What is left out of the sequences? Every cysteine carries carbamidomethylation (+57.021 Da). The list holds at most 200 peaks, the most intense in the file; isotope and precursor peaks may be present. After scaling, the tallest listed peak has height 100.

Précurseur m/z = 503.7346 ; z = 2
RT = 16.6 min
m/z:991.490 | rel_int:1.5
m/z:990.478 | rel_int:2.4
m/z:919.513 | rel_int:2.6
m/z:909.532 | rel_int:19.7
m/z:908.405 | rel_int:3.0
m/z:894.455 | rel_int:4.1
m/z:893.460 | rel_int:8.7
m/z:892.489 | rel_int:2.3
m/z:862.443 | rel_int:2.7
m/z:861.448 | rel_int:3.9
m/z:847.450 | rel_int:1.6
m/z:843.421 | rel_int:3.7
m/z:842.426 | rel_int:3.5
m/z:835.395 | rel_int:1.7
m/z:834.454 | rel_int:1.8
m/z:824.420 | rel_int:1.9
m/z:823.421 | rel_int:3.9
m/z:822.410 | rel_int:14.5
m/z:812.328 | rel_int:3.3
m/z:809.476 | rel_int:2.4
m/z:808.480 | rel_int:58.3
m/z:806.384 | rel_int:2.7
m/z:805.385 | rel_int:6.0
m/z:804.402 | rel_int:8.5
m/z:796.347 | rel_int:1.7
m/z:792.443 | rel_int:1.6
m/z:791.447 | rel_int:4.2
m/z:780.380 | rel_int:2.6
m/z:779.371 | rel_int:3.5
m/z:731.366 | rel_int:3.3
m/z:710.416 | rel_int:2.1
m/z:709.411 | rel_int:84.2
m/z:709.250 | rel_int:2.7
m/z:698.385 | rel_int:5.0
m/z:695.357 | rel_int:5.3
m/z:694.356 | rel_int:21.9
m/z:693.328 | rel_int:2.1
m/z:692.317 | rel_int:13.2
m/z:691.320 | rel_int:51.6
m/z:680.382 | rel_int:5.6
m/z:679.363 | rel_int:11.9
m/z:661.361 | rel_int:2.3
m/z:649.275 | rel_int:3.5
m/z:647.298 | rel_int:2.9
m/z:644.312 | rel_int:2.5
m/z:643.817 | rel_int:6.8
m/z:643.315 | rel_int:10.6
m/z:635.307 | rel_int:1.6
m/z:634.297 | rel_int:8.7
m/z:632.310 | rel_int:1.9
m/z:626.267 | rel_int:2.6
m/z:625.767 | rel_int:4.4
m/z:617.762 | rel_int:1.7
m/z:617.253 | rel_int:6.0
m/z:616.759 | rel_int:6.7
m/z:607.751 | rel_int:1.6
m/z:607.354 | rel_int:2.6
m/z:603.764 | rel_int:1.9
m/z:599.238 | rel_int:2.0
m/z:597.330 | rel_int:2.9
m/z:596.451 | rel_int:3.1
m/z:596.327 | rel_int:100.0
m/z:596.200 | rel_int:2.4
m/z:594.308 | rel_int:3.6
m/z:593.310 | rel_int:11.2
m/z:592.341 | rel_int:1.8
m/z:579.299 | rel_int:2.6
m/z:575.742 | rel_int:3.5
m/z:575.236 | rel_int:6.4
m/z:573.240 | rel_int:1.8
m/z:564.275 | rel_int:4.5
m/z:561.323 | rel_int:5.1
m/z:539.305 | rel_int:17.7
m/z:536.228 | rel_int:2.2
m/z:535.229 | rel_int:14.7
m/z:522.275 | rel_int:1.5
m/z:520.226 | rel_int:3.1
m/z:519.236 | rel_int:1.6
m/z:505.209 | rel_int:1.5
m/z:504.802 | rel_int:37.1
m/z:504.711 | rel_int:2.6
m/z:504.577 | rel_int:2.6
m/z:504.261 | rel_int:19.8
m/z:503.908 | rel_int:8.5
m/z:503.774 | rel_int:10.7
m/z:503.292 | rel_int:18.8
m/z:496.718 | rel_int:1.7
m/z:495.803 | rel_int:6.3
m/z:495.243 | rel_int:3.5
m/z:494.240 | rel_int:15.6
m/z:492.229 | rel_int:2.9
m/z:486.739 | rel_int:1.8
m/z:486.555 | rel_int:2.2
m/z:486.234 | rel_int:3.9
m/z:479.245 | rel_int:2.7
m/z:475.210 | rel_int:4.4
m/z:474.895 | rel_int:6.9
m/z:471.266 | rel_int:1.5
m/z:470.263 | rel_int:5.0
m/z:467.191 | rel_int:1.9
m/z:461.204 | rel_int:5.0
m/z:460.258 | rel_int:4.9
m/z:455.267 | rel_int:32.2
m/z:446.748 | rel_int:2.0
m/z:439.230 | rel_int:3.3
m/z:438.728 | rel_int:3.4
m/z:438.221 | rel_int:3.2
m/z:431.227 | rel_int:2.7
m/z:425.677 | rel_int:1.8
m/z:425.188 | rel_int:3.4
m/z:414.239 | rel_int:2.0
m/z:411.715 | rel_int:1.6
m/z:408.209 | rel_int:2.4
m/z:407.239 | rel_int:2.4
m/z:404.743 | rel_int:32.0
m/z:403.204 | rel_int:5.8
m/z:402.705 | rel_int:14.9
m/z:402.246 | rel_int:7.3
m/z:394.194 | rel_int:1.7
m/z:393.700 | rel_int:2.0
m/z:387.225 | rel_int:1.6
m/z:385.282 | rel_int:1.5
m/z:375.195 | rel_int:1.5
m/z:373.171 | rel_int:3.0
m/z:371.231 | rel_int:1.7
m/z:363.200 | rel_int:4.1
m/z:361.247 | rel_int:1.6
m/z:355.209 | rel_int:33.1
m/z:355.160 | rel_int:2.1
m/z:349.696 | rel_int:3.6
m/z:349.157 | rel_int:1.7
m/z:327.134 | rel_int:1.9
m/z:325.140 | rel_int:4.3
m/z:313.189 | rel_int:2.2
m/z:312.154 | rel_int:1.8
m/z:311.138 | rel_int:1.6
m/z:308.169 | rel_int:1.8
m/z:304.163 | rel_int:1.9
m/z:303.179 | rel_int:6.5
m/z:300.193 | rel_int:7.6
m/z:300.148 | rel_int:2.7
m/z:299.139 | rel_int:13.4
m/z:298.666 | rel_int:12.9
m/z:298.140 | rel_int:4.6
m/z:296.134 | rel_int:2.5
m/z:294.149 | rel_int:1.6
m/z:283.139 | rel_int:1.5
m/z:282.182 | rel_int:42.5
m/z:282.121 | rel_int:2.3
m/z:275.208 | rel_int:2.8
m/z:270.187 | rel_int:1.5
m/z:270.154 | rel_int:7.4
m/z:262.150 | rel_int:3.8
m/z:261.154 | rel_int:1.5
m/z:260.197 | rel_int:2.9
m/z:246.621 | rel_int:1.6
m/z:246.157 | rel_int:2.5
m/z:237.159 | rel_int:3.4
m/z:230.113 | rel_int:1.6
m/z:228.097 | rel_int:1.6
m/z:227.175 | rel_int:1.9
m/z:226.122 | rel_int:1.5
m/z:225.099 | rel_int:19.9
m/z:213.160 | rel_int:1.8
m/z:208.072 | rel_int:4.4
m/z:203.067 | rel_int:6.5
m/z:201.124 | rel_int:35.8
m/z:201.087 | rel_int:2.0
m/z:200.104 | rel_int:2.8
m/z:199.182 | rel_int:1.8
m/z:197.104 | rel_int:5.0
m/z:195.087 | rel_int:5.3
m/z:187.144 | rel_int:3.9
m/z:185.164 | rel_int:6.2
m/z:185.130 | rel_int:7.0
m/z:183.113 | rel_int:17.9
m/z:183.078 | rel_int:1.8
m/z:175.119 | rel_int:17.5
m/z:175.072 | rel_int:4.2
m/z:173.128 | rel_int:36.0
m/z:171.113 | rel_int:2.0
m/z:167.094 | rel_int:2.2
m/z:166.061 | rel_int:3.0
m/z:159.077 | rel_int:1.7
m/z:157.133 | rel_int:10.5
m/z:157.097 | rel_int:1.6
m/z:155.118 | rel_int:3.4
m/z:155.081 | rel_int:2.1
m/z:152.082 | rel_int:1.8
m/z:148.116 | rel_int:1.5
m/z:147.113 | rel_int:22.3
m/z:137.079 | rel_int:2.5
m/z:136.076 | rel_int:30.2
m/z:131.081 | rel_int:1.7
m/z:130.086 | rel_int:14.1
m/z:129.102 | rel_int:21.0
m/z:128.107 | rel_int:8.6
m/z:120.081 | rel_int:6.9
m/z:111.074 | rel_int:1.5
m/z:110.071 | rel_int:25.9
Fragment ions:
175.12  y1
304.16  y2
375.20  y3
535.23  y4
634.30  y5
691.32  y6
804.40  y7
402.71  y7^2
203.07  b2
373.17  b4
393.70  y7-H2O^2
394.19  y7-NH3^2
298.14  b3-H2O
355.16  b4-H2O
175.07  a2
403.20  y7^2 isotope
536.23  y4 isotope
Suggested sequence: DSIGVCAER
ID confidence: probable, 90%
Mods: only the fixed ones
Formula: C39H67N13O16S
Theoretical neutral mass: 1005.4549 Da
Error: -0.3 ppm
Matched intensity: 10%
Backbone bonds with an ion: 7 of 8
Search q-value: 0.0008
Species: Mus musculus
Precursor neutral mass: 1005.455 Da
Residues the ladder does not order: D1-S2

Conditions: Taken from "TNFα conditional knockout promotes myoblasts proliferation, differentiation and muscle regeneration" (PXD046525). The sample was taken from Mus musculus. Conditions of this sample: material: primary myoblasts; genotype: floxed control (Tnf flox); time: 2 days differentiation; extract: cytoplasmic protein fraction. The protease here was trypsin. Note that the data were acquired on Orbitrap Exploris 480 with HCD fragmentation.